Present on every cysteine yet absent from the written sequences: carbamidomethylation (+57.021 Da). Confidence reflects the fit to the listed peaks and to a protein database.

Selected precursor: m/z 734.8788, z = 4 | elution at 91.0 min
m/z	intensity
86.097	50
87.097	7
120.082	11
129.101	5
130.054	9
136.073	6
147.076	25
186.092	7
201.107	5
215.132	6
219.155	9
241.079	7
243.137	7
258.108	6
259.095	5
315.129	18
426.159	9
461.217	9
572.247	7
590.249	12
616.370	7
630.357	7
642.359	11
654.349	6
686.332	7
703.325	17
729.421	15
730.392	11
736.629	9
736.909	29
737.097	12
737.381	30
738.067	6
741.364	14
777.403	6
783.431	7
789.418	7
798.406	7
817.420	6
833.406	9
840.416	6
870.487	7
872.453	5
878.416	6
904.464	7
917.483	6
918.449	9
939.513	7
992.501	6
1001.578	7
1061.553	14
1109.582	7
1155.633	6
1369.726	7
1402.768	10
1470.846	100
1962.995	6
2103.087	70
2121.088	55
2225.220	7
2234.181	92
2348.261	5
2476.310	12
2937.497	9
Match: VFNMNKPGALLNIVHGGAEGTLIEEGQQ, highly likely
Mods: none | Molecular formula: C128H206N36O41S | Calculated mass: 2935.4862 Da | Matched intensity: 43% | Backbone bonds with an ion: 7 of 27 | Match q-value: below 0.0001 | Order not fixed by the main ion series: V1-A18, G20-T21, E25-Q27
Peak identities:
m/z 147.076: y1
m/z 590.249: y5
m/z 703.325: y6
m/z 917.483: b18(2+)
m/z 1962.995: b19
m/z 2121.088: b21
m/z 2234.181: b22
m/z 2476.310: b24
m/z 258.108: y2-17
m/z 315.129: y3-17
m/z 798.406: y7-18
m/z 2103.087: b21-18
m/z 86.097: imm L/I
m/z 120.082: imm F

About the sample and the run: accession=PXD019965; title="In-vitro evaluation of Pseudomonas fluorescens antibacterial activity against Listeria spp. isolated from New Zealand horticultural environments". Sample organism: Pseudomonas fluorescens. Experimental condition: material: cells; medium: BHI broth; time: 24 h growth; extract: whole-cell lysate, tryptic digest. The sample was digested using trypsin. Recorded on TripleTOF 6600.